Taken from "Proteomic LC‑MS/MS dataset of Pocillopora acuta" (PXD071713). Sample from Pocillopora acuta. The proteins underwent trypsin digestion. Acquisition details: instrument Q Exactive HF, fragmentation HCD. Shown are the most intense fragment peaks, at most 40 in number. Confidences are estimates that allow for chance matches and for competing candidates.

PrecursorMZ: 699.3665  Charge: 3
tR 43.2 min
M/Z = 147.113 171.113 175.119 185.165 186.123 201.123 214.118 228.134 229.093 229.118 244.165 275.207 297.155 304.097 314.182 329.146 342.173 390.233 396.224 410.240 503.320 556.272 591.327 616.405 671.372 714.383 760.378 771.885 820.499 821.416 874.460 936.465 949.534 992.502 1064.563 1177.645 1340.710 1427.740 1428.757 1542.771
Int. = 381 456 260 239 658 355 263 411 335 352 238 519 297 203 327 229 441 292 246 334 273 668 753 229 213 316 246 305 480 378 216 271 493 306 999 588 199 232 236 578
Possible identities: {"LGGNLVDSYLDEGFLLDKK": "99%"}
Formula: C95H150N22O31
Monoisotopic mass: 2095.0837 Da
Error: -2.9 ppm
Share of listed intensity explained: 60%
Residues whose order the peaks leave open: L1-G2, G13-F14
Assigned peaks:
  147.11 y1+
  171.11 b2+
  201.12 internal LD-CO
  228.13 b3+
  229.09 internal GGN
  229.12 internal LD
  275.21 y2+
  314.18 a4+
  342.17 b4+
  390.23 y3+
  503.32 y4+
  616.41 y5+
  714.38 y12++
  771.89 y13++
  820.50 y7+
  821.42 y14++
  949.53 y8+
  1064.56 y9+
  1177.65 y10+
  1340.71 y11+
  1427.74 y12+
  1542.77 y13+